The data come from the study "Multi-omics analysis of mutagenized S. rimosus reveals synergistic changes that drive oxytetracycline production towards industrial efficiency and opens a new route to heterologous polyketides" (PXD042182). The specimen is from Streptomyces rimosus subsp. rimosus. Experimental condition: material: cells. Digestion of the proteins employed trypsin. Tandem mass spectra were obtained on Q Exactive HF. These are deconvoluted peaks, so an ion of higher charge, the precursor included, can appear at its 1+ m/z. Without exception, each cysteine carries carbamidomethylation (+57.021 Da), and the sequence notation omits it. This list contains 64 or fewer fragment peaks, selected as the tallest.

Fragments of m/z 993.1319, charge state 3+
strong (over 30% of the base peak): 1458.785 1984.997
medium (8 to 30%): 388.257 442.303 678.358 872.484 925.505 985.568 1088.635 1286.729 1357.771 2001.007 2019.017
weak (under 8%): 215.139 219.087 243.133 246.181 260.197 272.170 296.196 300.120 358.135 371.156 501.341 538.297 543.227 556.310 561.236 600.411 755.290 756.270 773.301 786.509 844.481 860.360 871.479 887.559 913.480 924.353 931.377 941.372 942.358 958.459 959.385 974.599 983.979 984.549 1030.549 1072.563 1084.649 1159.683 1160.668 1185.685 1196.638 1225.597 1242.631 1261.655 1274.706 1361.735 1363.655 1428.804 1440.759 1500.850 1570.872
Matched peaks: [(1458.785, "y15"), (2019.017, "y21"), (388.257, "y4"), (1088.635, "y11"), (2001.007, "y21-H2O"), (501.341, "y5"), (974.599, "y10"), (959.385, "b9"), (786.509, "y8"), (600.411, "y6"), (887.559, "y9"), (561.236, "PSMSGT internal"), (300.120, "PSD internal"), (1440.759, "y15-H2O"), (1361.735, "y14"), (942.358, "b9-NH3"), (1159.683, "y12"), (1274.706, "y13"), (260.197, "y2"), (371.156, "PSDA internal"), (941.372, "b9-H2O"), (358.135, "QND internal"), (773.301, "b8"), (755.290, "b8-H2O")]
Candidate: SVQNDDGGWPSMSGTPSDANSTSVVIGALK (90%)
Calculated mass: 2976.3771 Da
Error: -1.1 ppm
Intensity explained: 39%
Cleavages seen: 14 of 29
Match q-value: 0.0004
Protein: Prenyltransferase and squalene oxidase repeat protein (SRIMR7_28680, A0ABY3ZCE7)
Protein's organism: Streptomyces rimosus
Order not shown by the fragments: S1-G8, P10-T15, S23-V24, G27-A28, L29-K30